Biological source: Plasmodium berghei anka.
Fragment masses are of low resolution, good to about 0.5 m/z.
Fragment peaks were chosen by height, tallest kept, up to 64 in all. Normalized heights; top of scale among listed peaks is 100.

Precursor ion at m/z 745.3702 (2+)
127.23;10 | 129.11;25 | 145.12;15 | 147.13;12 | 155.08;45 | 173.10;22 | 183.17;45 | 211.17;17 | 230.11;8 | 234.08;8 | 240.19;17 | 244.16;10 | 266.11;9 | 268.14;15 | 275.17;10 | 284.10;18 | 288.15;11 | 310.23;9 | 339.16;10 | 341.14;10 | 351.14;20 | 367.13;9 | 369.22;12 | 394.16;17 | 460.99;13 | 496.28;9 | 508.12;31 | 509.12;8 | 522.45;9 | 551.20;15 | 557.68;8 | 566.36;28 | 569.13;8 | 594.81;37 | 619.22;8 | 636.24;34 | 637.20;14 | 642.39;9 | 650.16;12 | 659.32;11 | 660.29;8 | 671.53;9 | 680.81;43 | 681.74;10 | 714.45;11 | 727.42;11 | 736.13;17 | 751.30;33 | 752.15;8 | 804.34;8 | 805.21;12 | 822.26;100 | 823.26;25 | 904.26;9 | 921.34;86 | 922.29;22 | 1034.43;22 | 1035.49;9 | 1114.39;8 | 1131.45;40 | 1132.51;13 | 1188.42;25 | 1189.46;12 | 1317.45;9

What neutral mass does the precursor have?
1488.726 Da [(m/z − 1.00728) × 2].

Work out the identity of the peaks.
y1-H2O = 129.11; a2 = 145.12; y1 = 147.13; b2-H2O = 155.08; b2 = 173.10; y2 = 234.08; b3-H2O = 284.10; b4-H2O = 341.14; y3 = 394.16; y4 = 508.12; y4 13C = 509.12; b6-H2O = 551.20; y10++ = 566.36; b6 = 569.13; y11++ = 594.81; y5-NH3 = 619.22; y5 = 636.24; y5 13C = 637.20; b7-H2O or y12-H2O++ = 650.16; y12++ = 659.32; precursor-H2O++ = 736.13; y6 = 751.30; y6 13C = 752.15; y7 = 822.26; y7 13C = 823.26; y8 = 921.34; y8 13C = 922.29; y9 = 1034.43; y9 13C = 1035.49; y10 = 1131.45; y10 13C = 1132.51; y11 = 1188.42; y11 13C = 1189.46; y12 = 1317.45

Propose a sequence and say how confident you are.
ATEGPIVADKNC(+57.02)SK
Assignment confidence: 99%

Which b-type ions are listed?
b2 and b6.